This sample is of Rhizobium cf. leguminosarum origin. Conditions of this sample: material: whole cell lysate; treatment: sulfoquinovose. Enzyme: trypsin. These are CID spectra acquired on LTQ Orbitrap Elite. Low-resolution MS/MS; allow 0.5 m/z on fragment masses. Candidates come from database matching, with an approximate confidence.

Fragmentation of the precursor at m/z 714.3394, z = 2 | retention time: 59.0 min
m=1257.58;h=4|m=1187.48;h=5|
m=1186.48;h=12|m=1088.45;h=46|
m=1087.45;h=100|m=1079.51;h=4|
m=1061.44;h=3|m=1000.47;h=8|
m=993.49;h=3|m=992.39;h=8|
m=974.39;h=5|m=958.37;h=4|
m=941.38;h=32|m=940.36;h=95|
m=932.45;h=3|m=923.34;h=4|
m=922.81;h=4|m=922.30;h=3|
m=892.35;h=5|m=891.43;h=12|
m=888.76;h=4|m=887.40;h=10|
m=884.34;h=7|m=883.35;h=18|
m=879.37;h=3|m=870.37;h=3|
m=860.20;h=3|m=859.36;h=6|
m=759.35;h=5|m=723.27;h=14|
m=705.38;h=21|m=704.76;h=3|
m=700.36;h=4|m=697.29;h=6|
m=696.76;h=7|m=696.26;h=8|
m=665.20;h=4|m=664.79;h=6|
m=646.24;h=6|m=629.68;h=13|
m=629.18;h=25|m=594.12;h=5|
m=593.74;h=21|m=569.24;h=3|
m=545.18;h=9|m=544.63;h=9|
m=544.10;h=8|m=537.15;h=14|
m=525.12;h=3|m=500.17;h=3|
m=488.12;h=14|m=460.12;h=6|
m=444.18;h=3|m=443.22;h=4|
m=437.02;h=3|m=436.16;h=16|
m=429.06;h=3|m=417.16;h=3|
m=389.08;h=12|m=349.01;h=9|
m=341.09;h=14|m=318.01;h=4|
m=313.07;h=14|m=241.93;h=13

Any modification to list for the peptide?
Yes, modified as follows: carbamidomethylation on C7.

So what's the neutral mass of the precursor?
The calculation (m/z − 1.00728) × 2 returns 1426.664 Da.

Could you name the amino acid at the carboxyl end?
Arginine [R].

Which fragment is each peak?
  349.01 y3
  436.16 y4
  537.15 y5
  723.27 y6
  883.35 y7
  940.36 y8
  1087.45 y9
  544.63 y9^2
  1186.48 y10
  593.74 y10^2
  1257.58 y11
  629.18 y11^2
  664.79 y12^2
  241.93 b3
  341.09 b4
  488.12 b5
  545.18 b6
  891.43 b8
  992.39 b9
  1079.51 b10
  922.30 y8-H2O
  923.34 y8-NH3
  974.39 b9-H2O
  1061.44 b10-H2O
  313.07 a4
  460.12 a5
  437.02 y4+i
  884.34 y7+i
  892.35 b8+i
  941.38 y8+i
  993.49 b9+i
  1088.45 y9+i
  1187.48 y10+i

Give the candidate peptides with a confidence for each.
VAAVFGC[Carbamidomethyl]WTSSSR, 99%

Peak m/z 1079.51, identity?
The signal at m/z 1079.51 is annotated b10: the first 10 residues (VAAVFGCWTS), charge 1+.

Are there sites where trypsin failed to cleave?
No, none.